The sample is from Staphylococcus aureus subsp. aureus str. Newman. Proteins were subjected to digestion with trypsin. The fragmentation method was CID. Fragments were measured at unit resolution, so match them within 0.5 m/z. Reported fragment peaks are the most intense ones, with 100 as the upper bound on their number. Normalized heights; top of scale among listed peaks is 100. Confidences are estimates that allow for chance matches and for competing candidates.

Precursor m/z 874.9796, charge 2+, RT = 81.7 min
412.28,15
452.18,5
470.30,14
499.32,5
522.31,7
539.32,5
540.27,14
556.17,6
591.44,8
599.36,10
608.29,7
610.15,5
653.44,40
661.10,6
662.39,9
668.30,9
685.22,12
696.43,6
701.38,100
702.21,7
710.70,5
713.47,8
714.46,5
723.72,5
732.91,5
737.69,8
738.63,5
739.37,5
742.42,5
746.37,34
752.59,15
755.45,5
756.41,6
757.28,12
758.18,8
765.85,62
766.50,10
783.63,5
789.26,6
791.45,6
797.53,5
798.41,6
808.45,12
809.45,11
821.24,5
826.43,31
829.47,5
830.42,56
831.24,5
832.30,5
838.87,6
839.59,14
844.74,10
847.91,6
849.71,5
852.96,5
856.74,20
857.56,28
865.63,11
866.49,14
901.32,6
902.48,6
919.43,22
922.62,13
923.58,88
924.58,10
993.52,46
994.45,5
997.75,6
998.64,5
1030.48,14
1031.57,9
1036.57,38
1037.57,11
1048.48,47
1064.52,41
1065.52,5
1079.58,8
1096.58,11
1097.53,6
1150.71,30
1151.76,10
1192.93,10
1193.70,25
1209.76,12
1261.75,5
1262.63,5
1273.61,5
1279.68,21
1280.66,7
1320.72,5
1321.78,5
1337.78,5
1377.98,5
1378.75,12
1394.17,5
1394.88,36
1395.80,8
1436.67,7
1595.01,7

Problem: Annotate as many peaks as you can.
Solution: y9 at 923.58; y14²⁺ at 765.85; y6 at 653.44; y10 at 1036.57; y13 at 1394.88; b7 at 826.43; y11 at 1150.71; y12 at 1279.68; y4 at 412.28; y7 at 752.59; y15²⁺ at 839.59; y5 at 540.27; b4 at 470.30; y8 at 866.49; b7-H2O at 808.45; b11 at 1209.76; b10 at 1096.58; y10+i at 1037.57; y9+i at 924.58; y11+i at 1151.76; b5 at 599.36; b6 at 713.47; b10-NH3 at 1079.58; y13+i at 1395.80; y12+i at 1280.66; y5-H2O at 522.31; a7 at 798.41; b6-NH3 at 696.43; b10+i at 1097.53; y12-NH3 at 1262.63; b4-H2O at 452.18; b12 at 1337.78; y12-H2O at 1261.75; b12-NH3 at 1320.72

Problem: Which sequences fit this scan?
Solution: AFK(+8)DENLGNVLQSGIK(+8)
Confidence: 0.99
Other candidates: nothing close

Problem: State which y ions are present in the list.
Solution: y4, y5, y6, y7, y8, y9, y10, y11, y12, y13, y14 and y15.